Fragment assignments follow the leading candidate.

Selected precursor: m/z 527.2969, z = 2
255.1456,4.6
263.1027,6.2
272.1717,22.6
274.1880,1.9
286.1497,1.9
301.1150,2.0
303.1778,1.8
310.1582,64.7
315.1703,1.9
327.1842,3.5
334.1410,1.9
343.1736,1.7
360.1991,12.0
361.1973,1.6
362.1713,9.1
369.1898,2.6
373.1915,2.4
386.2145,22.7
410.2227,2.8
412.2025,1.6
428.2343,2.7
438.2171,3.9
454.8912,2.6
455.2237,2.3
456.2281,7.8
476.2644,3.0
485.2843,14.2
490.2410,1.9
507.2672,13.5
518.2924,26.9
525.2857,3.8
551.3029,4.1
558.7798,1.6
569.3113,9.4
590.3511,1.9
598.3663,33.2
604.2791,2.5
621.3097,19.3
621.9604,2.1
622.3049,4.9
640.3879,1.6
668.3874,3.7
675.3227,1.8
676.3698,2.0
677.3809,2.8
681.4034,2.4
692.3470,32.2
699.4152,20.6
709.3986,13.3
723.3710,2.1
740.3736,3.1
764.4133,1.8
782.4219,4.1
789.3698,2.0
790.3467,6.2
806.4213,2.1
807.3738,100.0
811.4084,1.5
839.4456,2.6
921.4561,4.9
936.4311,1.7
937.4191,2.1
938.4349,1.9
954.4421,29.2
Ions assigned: 272.1717 -> y2+ | 386.2145 -> y3+ | 485.2843 -> y4+ | 598.3663 -> y5+ | 699.4152 -> y6+ | 456.2281 -> b2+ | 569.3113 -> b3+ | 782.4219 -> b5+ | 255.1456 -> y2-NH3+ | 369.1898 -> y3-NH3+ | 681.4034 -> y6-H2O+ | 438.2171 -> b2-H2O+ | 551.3029 -> b3-H2O+ | 764.4133 -> b5-H2O+ | 327.1842 -> a1+ | 428.2343 -> a2+ | 518.2924 -> prec-H2O++
Proposed peptide: K[+226.0776]TLVNPR, probability 90%
Formula: C46H80N14O12S | Theoretical neutral mass: 1052.5801 Da | Bond coverage: 5 of 6 | Source protein: Cell shape-determining protein MreB (mreB, A0A7Y4M679) | Stretches of unproven order: P6-R7

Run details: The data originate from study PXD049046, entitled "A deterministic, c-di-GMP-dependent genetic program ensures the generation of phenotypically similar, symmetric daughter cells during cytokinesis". The sample was obtained from Myxococcus xanthus. The study asks how the diguanylate cyclase DmxA is recruited to the cell division site in Myxococcus xanthus and how its cytokinesis-timed c-di-GMP burst yields phenotypically similar daughter cells. Proximity labelling with miniTurbo-tagged baits (DmxA, FtsK) versus an sfGFP-miniTurbo control was used in cephalexin-treated cells to find divisome partners. The enzyme used for digestion was trypsin. MS2 spectra: HCD, acquired on Orbitrap Exploris 480.